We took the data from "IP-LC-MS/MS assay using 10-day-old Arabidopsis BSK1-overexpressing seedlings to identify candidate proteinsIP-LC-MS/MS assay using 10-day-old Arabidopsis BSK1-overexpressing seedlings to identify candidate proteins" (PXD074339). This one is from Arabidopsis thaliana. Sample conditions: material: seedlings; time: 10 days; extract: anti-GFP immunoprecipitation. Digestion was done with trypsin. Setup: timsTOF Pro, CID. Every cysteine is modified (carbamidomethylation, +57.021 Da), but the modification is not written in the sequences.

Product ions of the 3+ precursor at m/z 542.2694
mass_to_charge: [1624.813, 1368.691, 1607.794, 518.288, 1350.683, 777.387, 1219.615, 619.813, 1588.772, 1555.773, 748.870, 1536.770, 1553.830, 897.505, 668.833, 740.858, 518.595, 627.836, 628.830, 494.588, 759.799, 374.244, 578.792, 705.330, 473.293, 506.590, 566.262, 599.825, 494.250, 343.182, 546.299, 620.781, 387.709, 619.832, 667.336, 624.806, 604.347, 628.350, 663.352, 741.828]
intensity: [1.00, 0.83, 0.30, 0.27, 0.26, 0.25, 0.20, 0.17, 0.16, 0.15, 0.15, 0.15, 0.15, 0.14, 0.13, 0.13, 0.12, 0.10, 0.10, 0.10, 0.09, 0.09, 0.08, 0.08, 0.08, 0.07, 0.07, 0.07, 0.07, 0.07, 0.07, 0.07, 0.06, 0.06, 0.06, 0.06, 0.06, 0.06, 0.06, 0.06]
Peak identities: 374.24: y3 +LNK; 604.35: y5 +TE; 897.51: y7 +HR; 627.84: y10(2+) +GYH; 1368.69: y11 +N; 748.87: y12(2+) +Q; 777.39: y13(2+) +G; 518.60: y13(3+); 1350.68: y11-18; 1536.77: y13-17; 1624.81: precursor
Rank 1: AGQNGYHHRTELNK (confidence 90%)
Mods: none
Formula: C68H105N25O22
Share of listed intensity explained: 51%
Bond coverage: 7 of 13
Observed mass: 1623.786 Da
Residues the ladder does not order: G5-H7, H8-R9, T10-E11, L12-K14